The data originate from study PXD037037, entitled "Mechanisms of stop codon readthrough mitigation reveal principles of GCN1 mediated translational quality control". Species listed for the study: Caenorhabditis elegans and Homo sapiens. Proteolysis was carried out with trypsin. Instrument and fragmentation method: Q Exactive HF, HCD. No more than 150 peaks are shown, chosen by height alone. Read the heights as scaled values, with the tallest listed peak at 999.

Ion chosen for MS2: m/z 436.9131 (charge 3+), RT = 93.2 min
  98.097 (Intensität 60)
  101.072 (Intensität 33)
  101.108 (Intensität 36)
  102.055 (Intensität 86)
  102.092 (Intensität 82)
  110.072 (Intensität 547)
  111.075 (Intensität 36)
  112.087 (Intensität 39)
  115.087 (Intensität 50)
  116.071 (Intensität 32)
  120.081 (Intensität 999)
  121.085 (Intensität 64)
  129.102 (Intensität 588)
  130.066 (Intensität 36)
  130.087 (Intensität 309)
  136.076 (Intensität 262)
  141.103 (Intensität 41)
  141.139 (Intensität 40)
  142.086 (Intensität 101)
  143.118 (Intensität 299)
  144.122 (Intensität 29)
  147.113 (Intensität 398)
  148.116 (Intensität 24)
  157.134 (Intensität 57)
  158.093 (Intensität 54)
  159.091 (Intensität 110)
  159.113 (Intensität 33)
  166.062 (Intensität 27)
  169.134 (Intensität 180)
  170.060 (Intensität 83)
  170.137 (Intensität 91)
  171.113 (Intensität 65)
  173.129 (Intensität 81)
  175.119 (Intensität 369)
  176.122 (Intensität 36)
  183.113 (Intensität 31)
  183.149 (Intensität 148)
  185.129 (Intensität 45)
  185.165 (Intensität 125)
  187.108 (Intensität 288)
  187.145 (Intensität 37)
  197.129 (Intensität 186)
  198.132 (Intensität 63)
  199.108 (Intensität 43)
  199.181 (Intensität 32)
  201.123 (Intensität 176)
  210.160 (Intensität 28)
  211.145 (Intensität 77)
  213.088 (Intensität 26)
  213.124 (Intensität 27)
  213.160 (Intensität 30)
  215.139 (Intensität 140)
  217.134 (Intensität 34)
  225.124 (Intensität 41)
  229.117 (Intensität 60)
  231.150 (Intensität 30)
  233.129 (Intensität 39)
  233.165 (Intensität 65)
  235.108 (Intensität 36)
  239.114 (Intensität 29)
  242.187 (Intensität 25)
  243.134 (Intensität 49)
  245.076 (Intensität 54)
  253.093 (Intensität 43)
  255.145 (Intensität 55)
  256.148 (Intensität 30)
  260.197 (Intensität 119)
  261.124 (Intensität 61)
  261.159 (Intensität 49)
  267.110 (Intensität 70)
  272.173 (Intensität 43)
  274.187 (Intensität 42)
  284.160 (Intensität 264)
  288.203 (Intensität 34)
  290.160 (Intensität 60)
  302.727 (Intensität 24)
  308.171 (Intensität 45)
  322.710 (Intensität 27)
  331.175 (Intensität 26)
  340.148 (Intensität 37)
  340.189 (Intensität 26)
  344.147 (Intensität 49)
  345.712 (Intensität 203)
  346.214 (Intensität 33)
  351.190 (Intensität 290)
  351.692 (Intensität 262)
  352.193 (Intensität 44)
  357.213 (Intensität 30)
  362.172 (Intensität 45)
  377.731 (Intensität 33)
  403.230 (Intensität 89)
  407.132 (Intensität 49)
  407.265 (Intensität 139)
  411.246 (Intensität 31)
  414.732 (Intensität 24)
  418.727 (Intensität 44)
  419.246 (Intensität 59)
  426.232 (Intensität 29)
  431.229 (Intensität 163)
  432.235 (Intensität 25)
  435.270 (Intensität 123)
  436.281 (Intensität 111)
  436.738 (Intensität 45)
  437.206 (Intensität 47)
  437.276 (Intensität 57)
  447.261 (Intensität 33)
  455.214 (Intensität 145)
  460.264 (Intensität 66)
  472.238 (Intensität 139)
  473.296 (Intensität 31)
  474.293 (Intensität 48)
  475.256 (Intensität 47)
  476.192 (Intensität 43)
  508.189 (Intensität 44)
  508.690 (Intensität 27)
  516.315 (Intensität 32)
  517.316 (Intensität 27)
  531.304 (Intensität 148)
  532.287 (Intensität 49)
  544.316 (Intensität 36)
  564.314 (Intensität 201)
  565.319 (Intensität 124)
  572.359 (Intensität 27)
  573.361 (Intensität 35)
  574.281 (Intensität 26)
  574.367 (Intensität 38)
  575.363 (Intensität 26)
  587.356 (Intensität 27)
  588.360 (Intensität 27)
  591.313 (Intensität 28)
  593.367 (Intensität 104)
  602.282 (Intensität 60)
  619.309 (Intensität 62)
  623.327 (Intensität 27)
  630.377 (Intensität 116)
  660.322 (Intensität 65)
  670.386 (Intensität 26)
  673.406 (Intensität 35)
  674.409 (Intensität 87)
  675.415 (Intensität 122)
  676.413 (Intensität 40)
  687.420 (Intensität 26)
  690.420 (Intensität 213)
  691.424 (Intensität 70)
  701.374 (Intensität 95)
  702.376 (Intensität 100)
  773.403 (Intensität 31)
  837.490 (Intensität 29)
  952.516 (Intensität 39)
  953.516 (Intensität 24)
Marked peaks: 147.113 (y1) | 260.197 (y2) | 407.265 (y3) | 593.367 (y4) | 690.420 (y5) | 345.712 (y5^2+) | 837.490 (y6) | 419.246 (y6^2+) | 952.516 (y7) | 357.213 (b3) | 472.238 (b4) | 619.309 (b5) | 129.102 (y1-H2O) | 130.087 (y1-NH3) | 242.187 (y2-H2O) | 210.160 (b2-H2O) | 211.145 (b2-NH3) | 340.189 (b3-NH3) | 455.214 (b4-NH3) | 602.282 (b5-NH3) | 101.108 (a1) | 591.313 (a5) | 344.147 (int VED) | 431.229 (int FPK[Carboxymethyl]) | 447.261 (int K[Carboxymethyl]FL) | 544.316 (int PK[Carboxymethyl]FL) | 102.055 (E immonium) | 120.081 (F immonium) | 121.085 (F immonium isotope) | 148.116 (y1 isotope) | 346.214 (y5^2+ isotope) | 432.235 (int FPK[Carboxymethyl] isotope) | 691.424 (y5 isotope) | 953.516 (y7 isotope)
ID: KVEDFPK[Carboxymethyl]FLK
Probability correct: 75%
Other possibilities: something unlisted (prob. 25%)
Measured neutral mass: 1307.717 Da